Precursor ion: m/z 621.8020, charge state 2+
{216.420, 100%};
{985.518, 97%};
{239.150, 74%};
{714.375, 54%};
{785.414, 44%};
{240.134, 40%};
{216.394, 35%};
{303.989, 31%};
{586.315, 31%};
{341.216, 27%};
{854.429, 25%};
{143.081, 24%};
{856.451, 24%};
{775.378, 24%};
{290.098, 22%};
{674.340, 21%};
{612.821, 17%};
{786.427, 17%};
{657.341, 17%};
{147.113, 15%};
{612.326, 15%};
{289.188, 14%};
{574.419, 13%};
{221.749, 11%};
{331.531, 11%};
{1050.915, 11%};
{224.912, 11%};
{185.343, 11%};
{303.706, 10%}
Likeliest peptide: AAEDAAGAPAEAAK (high)
Molecular formula: C51H83N15O21
Calculated monoisotopic mass: 1241.5888 Da
Mass error: +0.5 ppm
Share of listed intensity explained: 29%
Cleavages seen: 7 of 13
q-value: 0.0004
From protein: Cortactin-binding protein 2 (CTTNBP2, A0A3Q1LPI5)
Precursor neutral mass: 1241.589 Da
What each peak is:
143.08	b2
147.11	y1
240.13	int. APA
289.19	y3
586.32	y6
714.38	y8
785.41	y9
856.45	y10

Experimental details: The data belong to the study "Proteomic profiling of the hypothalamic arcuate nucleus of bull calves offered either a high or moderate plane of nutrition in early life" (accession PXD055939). The analysed material came from Bos taurus. The sample: material: hypothalamic arcuate nucleus. For digestion, trypsin was used. MS instrument: Q Exactive HF | fragmentation: HCD.